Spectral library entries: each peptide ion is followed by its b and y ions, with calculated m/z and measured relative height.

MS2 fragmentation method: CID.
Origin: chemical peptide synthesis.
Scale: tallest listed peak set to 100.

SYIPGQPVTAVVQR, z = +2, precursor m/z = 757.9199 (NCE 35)
251.103 3 b2
303.178 1 y2
364.187 3 b3
386.737 1 y7^2
402.246 3 y3
435.264 1 y8^2
461.239 1 b4
499.293 1 y9^2
501.314 2 y4
518.261 1 b5
572.352 2 y5
576.330 100 y11^2
632.872 21 y12^2
646.320 11 b6
673.399 3 y6
714.404 1 y13^2
743.372 1 b7
772.468 1 y7
842.441 1 b8
869.520 35 y8
943.488 1 b9
997.579 1 y9
1014.525 1 b10
1054.600 2 y10
1113.594 2 b11
1151.653 23 y11
1212.662 1 b12
1264.737 1 y12
1340.721 1 b13

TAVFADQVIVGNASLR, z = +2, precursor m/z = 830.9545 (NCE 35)
272.160 3 b3
288.203 4 y2
375.235 10 y3
415.248 1 y8^2
419.229 4 b4
446.272 6 y4
490.266 10 b5
560.315 19 y5
586.325 1 y11^2
605.293 12 b6
617.337 100 y6
621.844 4 y12^2
695.378 23 y13^2
716.405 56 y7
733.352 15 b7
744.912 17 y14^2
780.431 1 y15^2
928.557 24 y9
945.504 29 b9
1044.572 65 b10
1056.616 11 y10
1101.594 22 b11
1171.643 20 y11
1215.637 7 b12
1242.680 6 y12
1286.674 16 b13
1373.706 5 b14
1389.749 4 y13
1486.790 7 b15

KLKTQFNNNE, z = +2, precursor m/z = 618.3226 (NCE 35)
242.186 41 b2
262.103 34 y2
300.197 1 b5^2
370.281 58 b3
376.146 20 y3
430.753 3 b7^2
471.329 35 b4
487.775 32 b8^2
490.189 36 y4
544.796 100 b9^2
554.275 25 y9^2
599.388 46 b5
637.258 48 y5
746.456 82 b6
765.316 20 y6
860.499 70 b7
866.364 60 y7
974.542 65 b8
994.459 75 y8
1088.585 8 b9
1107.543 79 y9

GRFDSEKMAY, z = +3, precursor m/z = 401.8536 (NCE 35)
181.103 1 b3^2
182.081 30 y1
214.130 1 b2
238.616 2 b4^2
253.118 6 y2
282.132 6 b5^2
321.152 1 y5^2
346.654 9 b6^2
361.198 1 b3
364.668 4 y6^2
384.159 11 y3
410.701 1 b7^2
422.181 1 y7^2
476.221 18 b8^2
476.225 18 b4
495.715 1 y8^2
511.740 100 b9^2
512.254 60 y4
563.257 2 b5
641.296 5 y5
692.300 2 b6
728.328 1 y6
820.395 1 b7

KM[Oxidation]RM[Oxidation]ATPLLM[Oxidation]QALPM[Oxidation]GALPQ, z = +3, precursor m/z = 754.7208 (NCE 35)
244.129 7 y2
276.138 1 b2
290.141 1 b4^2
325.659 1 b5^2
357.213 1 y3
376.183 1 b6^2
428.250 1 y4
432.239 1 b3
481.252 1 b8^2
485.272 1 y5
537.794 1 b9^2
579.274 1 b4
611.311 1 b10^2
632.307 1 y6
675.341 1 b11^2
710.859 3 b12^2
729.360 4 y7
767.401 4 b13^2
815.927 1 b14^2
842.444 1 y8
848.412 1 b7
889.445 11 b15^2
913.481 1 y9
917.956 1 b16^2
953.474 8 b17^2
994.012 1 y18^2
1010.017 100 b18^2
1041.540 1 y10
1058.543 6 b19^2
1067.530 1 y19^2
1074.580 1 b9
1188.575 1 y11
1221.615 1 b10
1301.659 1 y12
1349.674 1 b11
1414.743 1 y13
1511.796 1 y14
1533.795 1 b13
1612.844 1 y15
1630.848 1 b14
1683.881 1 y16

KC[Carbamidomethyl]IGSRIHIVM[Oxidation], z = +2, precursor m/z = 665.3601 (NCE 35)
265.122 10 y2
289.133 2 b2
378.206 3 y3
402.217 2 b3
408.231 1 b7^2
436.245 1 y7^2
459.238 1 b4
464.755 1 y8^2
476.761 9 b8^2
515.265 6 y4
521.297 1 y9^2
533.303 23 b9^2
546.270 2 b5
582.837 100 b10^2
601.313 36 y10^2
628.349 3 y5
702.372 4 b6
784.450 2 y6
815.456 8 b7
871.482 4 y7
928.503 16 y8
952.515 13 b8
1041.587 14 y9
1065.599 17 b9
1164.667 5 b10
1201.618 12 y10

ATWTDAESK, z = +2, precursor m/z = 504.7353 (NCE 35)
147.113 1 y1
173.092 16 b2
234.145 8 y2
275.129 1 y5^2
359.171 3 b3
363.187 3 y3
418.693 100 y7^2
434.225 6 y4
460.219 11 b4
469.217 10 y8^2
549.251 21 y5
575.246 4 b5
646.283 2 b6
650.299 41 y6
775.326 5 b7
836.378 93 y7
862.358 2 b8
937.426 1 y8

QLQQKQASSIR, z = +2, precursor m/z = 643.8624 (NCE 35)
242.150 3 b2
267.156 2 y5^2
288.203 3 y2
331.185 1 y6^2
370.208 6 b3
375.235 9 y3
395.233 2 y7^2
413.233 2 b7^2
459.262 6 y8^2
462.267 20 y4
498.267 4 b4
500.265 2 b9^2
523.291 19 y9^2
533.304 25 y5
579.833 25 y10^2
626.362 100 b5
661.363 26 y6
754.421 4 b6
789.458 19 y7
825.458 5 b7
912.490 5 b8
917.516 16 y8
999.522 2 b9
1045.575 16 y9
1112.606 6 b10
1158.659 5 y10

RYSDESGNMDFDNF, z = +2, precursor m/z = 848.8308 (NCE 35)
280.129 11 y2
320.172 4 b2
395.156 14 y3
398.167 1 b7^2
407.204 8 b3
455.188 1 b8^2
520.709 2 b9^2
522.231 17 b4
542.225 19 y4
578.222 5 b10^2
651.273 58 b5
651.756 58 b11^2
657.251 24 y5
709.270 27 b12^2
738.305 36 b6
788.292 26 y6
795.327 21 b7
902.335 6 y7
909.370 47 b8
959.356 17 y8
1040.410 100 b9
1046.388 28 y9
1155.437 62 b10
1175.431 8 y10
1290.458 5 y11
1302.505 54 b11
1377.490 5 y12
1417.532 38 b12
1531.575 2 b13
1540.553 1 y13

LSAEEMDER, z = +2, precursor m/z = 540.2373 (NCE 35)
175.119 4 y1
201.123 29 b2
272.160 3 b3
304.162 50 y2
340.139 1 y5^2
401.203 20 b4
404.661 2 y6^2
419.188 22 y3
440.179 24 y7^2
483.695 9 y8^2
530.246 14 b5
550.229 33 y4
661.286 13 b6
679.272 66 y5
776.313 30 b7
808.314 42 y6
879.351 100 y7
905.356 3 b8
966.383 28 y8

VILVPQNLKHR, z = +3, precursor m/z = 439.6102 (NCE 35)
175.119 6 y1
213.160 14 b2
277.182 1 y4^2
312.178 2 y2
326.244 6 b3
334.204 1 y5^2
398.233 3 y6^2
425.312 12 b4
446.759 14 y7^2
496.293 19 y8^2
503.326 3 b9^2
522.365 4 b5
552.835 100 y9^2
553.357 63 y4
609.378 6 y10^2
650.424 1 b6
667.400 1 y5
764.466 1 b7
795.458 1 y6
877.551 1 b8
892.511 1 y7
1104.664 1 y9

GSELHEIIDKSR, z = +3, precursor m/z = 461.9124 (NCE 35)
145.061 6 b2
175.119 5 y1
195.627 9 y3^2
253.140 6 y4^2
262.151 13 y2
274.103 12 b3
309.682 16 y5^2
327.148 3 b6^2
366.224 24 y6^2
383.690 5 b7^2
387.187 8 b4
390.246 23 y3
430.745 19 y7^2
440.232 19 b8^2
497.746 5 b9^2
499.275 100 y8^2
505.273 44 y4
524.246 10 b5
555.817 95 y9^2
605.309 6 b11^2
618.357 18 y5
620.338 60 y10^2
653.289 12 b6
731.441 8 y6
766.373 20 b7
860.484 6 y7
879.457 3 b8
994.484 3 b9
997.543 1 y8

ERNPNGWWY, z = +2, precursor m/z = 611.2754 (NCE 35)
182.081 9 y1
249.127 1 b4^2
286.151 8 b2
306.148 1 b5^2
368.160 61 y2
400.194 10 b3
427.699 2 b7^2
497.247 1 b4
520.738 100 b8^2
546.754 1 y8^2
554.240 8 y3
611.261 1 y4
611.290 1 b5
668.311 8 b6
725.304 2 y5
822.357 10 y6
854.390 77 b7
936.400 14 y7
1040.470 23 b8
1092.501 1 y8

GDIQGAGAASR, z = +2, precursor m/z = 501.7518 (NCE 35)
173.056 1 b2
175.119 19 y1
231.127 1 y5^2
262.151 24 y2
286.140 27 b3
295.156 2 y7^2
333.188 20 y3
359.186 24 y8^2
404.225 21 y4
414.198 39 b4
415.728 35 y9^2
461.247 68 y5
471.220 44 b5
473.241 47 y10^2
532.284 19 y6
542.257 27 b6
589.305 100 y7
599.278 12 b7
670.315 20 b8
717.364 27 y8
741.353 19 b9
828.385 11 b10
830.448 3 y9
945.475 1 y10